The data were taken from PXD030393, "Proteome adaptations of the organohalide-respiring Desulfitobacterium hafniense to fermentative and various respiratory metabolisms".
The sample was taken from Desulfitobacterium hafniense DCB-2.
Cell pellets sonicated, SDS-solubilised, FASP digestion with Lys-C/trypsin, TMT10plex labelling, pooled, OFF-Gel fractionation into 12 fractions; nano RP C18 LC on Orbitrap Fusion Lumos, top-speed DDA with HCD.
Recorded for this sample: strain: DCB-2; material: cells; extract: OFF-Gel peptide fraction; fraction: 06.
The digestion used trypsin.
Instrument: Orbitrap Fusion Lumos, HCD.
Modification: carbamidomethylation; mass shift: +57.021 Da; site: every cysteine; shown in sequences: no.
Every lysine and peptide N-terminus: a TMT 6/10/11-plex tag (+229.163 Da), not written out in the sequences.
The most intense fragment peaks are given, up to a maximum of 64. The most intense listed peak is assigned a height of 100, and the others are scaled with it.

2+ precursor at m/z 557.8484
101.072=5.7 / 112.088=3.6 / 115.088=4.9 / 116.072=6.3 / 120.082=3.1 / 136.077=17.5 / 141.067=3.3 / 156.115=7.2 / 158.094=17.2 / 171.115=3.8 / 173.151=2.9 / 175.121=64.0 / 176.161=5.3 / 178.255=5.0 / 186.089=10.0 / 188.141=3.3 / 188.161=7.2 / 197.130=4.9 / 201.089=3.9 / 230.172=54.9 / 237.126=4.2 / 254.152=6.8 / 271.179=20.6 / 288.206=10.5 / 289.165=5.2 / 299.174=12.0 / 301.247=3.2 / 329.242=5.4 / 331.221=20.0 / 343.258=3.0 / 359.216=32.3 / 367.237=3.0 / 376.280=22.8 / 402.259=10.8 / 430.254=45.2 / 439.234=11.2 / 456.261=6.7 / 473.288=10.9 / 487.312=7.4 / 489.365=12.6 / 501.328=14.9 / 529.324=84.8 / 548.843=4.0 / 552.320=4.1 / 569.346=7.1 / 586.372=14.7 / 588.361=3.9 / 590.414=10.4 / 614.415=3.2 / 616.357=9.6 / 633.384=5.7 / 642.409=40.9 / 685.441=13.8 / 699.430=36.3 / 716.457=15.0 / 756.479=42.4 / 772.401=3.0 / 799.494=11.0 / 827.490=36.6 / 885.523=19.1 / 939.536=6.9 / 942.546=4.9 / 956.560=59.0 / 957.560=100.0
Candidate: EAVIGQLR
Chance of being right: 99%
Calculated mass: 1113.6709 Da
Error: +10.2 ppm
Matched intensity: 61%
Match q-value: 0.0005
Termini: one end was not made by the enzyme
Stretches of unproven order: none
Peak labels: [(175.121, "y1+"), (288.206, "y2+"), (473.288, "y4+"), (586.372, "y5+"), (685.441, "y6+"), (756.479, "y7+"), (359.216, "b1+"), (430.254, "b2+"), (529.324, "b3+"), (642.409, "b4+"), (699.430, "b5+"), (827.490, "b6+"), (158.094, "y1-NH3+"), (271.179, "y2-NH3+"), (456.261, "y4-NH3+"), (569.346, "y5-NH3+"), (331.221, "a1+"), (402.259, "a2+"), (501.328, "a3+"), (614.415, "a4+"), (799.494, "a6+"), (548.843, "precursor-H2O++"), (171.115, "internal-AV"), (186.089, "internal-GQ"), (299.174, "internal-IGQ"), (101.072, "imm. Q"), (112.088, "imm. R-NH3"), (230.172, "whole tag")]